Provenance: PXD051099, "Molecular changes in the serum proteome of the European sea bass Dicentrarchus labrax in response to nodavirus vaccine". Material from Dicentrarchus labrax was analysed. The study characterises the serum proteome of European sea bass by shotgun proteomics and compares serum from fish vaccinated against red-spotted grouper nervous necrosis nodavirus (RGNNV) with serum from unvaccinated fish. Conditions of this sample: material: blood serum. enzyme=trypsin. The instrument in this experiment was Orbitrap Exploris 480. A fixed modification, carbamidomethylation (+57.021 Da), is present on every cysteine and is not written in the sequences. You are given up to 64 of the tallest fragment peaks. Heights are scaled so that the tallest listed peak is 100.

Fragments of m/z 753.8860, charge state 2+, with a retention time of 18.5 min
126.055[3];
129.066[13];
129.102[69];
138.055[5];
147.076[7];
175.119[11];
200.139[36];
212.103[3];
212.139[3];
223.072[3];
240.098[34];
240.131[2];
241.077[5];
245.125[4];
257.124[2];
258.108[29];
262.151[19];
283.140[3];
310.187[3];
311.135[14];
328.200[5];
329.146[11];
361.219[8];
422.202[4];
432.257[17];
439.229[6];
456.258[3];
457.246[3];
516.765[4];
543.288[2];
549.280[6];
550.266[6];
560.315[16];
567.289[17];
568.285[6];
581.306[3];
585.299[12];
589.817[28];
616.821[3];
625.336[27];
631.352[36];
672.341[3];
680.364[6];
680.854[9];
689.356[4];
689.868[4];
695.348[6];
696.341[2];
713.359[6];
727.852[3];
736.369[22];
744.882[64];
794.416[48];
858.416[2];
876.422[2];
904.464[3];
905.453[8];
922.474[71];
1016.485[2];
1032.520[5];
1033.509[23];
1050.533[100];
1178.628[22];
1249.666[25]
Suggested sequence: EQAKQQYAQAVSR [very strong, 99%]
Precursor mass error: -0.8 ppm
Cleavages seen: 11 of 12
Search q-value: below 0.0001
Organism: Dicentrarchus labrax
Peak identities:
126.055[3] <?>;
129.066[13] <?>;
129.102[69] <?>;
138.055[5] <?>;
147.076[7] <?>;
175.119[11] <y1>;
200.139[36] <AK internal>;
212.103[3] <?>;
212.139[3] <?>;
223.072[3] <?>;
240.098[34] <b2-18>;
240.131[2] <?>;
241.077[5] <?>;
245.125[4] <y2-17>;
257.124[2] <QQ internal>;
258.108[29] <b2>;
262.151[19] <y2>;
283.140[3] <?>;
310.187[3] <?>;
311.135[14] <b3-18>;
328.200[5] <QAK internal>;
329.146[11] <b3>;
361.219[8] <y3>;
422.202[4] <?>;
432.257[17] <y4>;
439.229[6] <b4-18>;
456.258[3] <QAKQ internal>;
457.246[3] <b4>;
516.765[4] <y9-18^2>;
543.288[2] <y5-17>;
549.280[6] <?>;
550.266[6] <?>;
560.315[16] <y5>;
567.289[17] <b5-18>;
568.285[6] <?>;
581.306[3] <y10-17^2>;
585.299[12] <b5>;
589.817[28] <y10^2>;
616.821[3] <y11-17^2>;
625.336[27] <y11^2>;
631.352[36] <y6>;
672.341[3] <?>;
680.364[6] <y12-18^2>;
680.854[9] <y12-17^2>;
689.356[4] <?>;
689.868[4] <?>;
695.348[6] <b6-18>;
696.341[2] <?>;
713.359[6] <b6>;
727.852[3] <?>;
736.369[22] <?>;
744.882[64] <prec-18^2>;
794.416[48] <y7>;
858.416[2] <b7-18>;
876.422[2] <b7>;
904.464[3] <y8-18>;
905.453[8] <y8-17>;
922.474[71] <y8>;
1016.485[2] <?>;
1032.520[5] <y9-18>;
1033.509[23] <y9-17>;
1050.533[100] <y9>;
1178.628[22] <y10>;
1249.666[25] <y11>